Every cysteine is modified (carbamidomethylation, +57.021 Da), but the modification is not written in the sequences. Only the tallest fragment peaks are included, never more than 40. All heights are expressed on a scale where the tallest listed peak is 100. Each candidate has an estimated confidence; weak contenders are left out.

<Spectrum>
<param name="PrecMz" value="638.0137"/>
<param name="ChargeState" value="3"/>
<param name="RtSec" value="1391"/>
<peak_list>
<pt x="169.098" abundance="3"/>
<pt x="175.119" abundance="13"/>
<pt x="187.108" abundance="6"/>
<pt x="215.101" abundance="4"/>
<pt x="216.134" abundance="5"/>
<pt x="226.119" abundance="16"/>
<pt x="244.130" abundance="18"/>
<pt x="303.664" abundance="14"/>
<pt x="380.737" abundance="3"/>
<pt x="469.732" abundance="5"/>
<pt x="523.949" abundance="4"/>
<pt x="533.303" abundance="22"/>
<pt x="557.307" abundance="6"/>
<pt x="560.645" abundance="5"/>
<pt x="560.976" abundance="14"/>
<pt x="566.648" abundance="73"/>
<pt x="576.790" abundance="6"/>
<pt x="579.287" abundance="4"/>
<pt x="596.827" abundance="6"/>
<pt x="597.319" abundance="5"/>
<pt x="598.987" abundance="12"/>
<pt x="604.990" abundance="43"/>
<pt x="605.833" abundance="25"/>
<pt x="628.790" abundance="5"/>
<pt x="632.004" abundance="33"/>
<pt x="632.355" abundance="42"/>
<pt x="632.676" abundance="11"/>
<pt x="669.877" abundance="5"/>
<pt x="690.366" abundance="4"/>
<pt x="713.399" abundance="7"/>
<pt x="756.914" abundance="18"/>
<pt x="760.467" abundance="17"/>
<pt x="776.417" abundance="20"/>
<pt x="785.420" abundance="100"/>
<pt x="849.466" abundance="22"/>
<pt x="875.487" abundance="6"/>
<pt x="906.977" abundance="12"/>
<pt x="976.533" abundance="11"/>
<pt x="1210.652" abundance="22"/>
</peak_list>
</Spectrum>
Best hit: VDKGSSKPHTDKVGSITR (confidence 99%)
Modifications: none
Chemical formula: C80H138N26O28
Precursor error: +1.0 ppm
Explained intensity: 80%
Bond coverage: 13 of 17
Stretches of unproven order: K12-V13, G14-T17
Ions assigned:
- 175.119: y(1)
- 533.303: y(5)
- 760.467: y(7)
- 380.737: y(7)²⁺
- 875.487: y(8)
- 976.533: y(9)
- 557.307: y(10)²⁺
- 1210.652: y(11)
- 605.833: y(11)²⁺
- 669.877: y(12)²⁺
- 713.399: y(13)²⁺
- 756.914: y(14)²⁺
- 785.420: y(15)²⁺
- 523.949: y(15)³⁺
- 849.466: y(16)²⁺
- 566.648: y(16)³⁺
- 906.977: y(17)²⁺
- 604.990: y(17)³⁺
- 215.101: b(2)
- 244.130: b(5)²⁺
- 576.790: b(11)²⁺
- 690.366: b(13)²⁺
- 596.827: y(11)-H2O²⁺
- 597.319: y(11)-NH3²⁺
- 776.417: y(15)-H2O²⁺
- 187.108: a(2)
- 632.004: parent-H2O³⁺
- 216.134: int(SK)
- 579.287: int(PHTDK)

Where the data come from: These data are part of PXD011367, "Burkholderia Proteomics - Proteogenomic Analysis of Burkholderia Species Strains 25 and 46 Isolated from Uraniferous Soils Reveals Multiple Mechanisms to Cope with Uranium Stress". The sample analysed here came from Burkholderia sp. H5.7(2011). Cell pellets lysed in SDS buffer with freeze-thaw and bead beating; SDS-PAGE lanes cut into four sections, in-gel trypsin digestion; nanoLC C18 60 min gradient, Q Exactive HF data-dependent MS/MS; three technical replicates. The sample: strain: SRS-46; genome: SAMN08567954; material: cells; treatment: untreated (no uranium); dose: 0 µM uranium; time: 1 day; medium: 4 M medium with 0.04% yeast extract. Digested with trypsin.